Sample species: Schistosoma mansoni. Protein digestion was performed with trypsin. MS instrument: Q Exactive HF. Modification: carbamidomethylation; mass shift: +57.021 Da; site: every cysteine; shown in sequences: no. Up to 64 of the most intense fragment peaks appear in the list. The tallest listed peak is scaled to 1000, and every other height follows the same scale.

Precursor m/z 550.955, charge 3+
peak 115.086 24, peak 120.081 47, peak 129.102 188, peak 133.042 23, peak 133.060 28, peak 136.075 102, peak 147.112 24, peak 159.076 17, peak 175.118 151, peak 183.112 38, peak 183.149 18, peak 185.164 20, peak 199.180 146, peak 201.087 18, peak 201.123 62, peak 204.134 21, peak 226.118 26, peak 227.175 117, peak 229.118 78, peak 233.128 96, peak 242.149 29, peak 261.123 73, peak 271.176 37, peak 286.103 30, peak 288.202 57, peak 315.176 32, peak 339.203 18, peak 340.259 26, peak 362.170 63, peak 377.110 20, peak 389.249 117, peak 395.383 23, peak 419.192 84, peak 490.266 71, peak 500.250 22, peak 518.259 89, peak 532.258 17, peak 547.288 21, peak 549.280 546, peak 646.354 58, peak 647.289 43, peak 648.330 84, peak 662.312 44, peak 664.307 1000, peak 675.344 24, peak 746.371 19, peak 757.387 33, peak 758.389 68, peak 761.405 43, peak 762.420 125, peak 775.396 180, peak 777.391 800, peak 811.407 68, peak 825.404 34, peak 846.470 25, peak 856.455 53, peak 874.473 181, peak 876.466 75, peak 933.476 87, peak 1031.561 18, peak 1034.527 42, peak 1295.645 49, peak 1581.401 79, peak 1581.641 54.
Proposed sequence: LDKPYTGVIDCTLR [99%]
Share of listed intensity explained: 71%
Cleavages seen: 10 of 13
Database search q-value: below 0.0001
From protein: ADP/ATP translocase (A0A3Q0KI71)
Protein positions: 53-66
Observed mass: 1649.843 Da
Assigned peaks: imm C(cam) at 133.042, imm Y at 136.075, int(TG) at 159.076, y1 at 175.118, a2 at 201.123, b2 at 229.118, int(PY-CO) at 233.128, int(PY) at 261.123, y2-NH3 at 271.176, y2 at 288.202, b3-H2O at 339.203, int(PYT) at 362.170, int(DCT) at 377.110, y3 at 389.249, int(PYTG) at 419.192, int(KPYT) at 490.266, int(PYTGV) at 518.259, y4-NH3 at 532.258, y4 at 549.280, y5 at 664.307, b7-H2O at 757.387, b7 at 775.396, y6 at 777.391, a8 at 846.470, b8-H2O at 856.455, b8 at 874.473, y7 at 876.466, y8 at 933.476, y9 at 1034.527